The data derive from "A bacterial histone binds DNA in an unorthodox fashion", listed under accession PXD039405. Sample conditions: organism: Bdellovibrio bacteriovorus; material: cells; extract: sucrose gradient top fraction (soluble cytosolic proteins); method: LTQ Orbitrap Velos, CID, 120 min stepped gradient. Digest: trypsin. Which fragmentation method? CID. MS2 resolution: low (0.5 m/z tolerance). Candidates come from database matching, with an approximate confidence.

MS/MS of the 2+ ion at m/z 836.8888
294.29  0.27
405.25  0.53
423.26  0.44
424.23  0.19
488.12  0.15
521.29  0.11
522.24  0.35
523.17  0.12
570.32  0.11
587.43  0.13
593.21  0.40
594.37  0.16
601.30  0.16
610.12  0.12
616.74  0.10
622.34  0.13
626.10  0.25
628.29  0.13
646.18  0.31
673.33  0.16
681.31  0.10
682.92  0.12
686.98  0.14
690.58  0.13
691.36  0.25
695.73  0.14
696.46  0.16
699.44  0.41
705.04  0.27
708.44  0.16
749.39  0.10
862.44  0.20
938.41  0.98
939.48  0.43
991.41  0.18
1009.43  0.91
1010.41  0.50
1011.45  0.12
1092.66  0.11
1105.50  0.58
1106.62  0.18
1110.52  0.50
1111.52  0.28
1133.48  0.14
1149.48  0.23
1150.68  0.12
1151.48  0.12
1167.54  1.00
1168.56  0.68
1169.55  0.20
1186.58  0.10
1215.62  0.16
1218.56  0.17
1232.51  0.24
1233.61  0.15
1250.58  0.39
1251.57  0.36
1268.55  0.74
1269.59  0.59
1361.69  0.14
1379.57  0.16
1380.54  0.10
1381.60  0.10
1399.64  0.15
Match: LSGM[Oxidation]TGTADTEAVEFK
Estimated confidence: 99%
Modifications: oxidation on M4
Chemical formula: C70H113N17O28S
Theoretical neutral mass: 1671.7662 Da
Share of listed intensity explained: 66%
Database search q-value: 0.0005
Measured neutral mass: 1671.763 Da
Order not fixed by the main ion series: L1-G3, D9-E11, F15-K16
Ion assignments:
  1167.54 y11
  938.41 y8
  1009.43 y9
  1268.55 y12
  1168.56 y11 isotope
  1269.59 y12 isotope
  405.25 b4
  1110.52 y10
  1010.41 y9 isotope
  423.26 y3
  939.48 y8 isotope
  593.21 y5
  1250.58 b13
  1251.57 b13 isotope
  522.24 y4
  646.18 b7-H2O
  1111.52 y10 isotope
  294.29 y2
  1232.51 b13-H2O
  991.41 y9-H2O
  708.44 y13++
  1379.57 b14
  594.37 y5 isotope
  1233.61 b13-H2O isotope
  488.12 b5-H2O
  1133.48 b12-H2O
  1151.48 b12
  523.17 y4 isotope
  1380.54 b14 isotope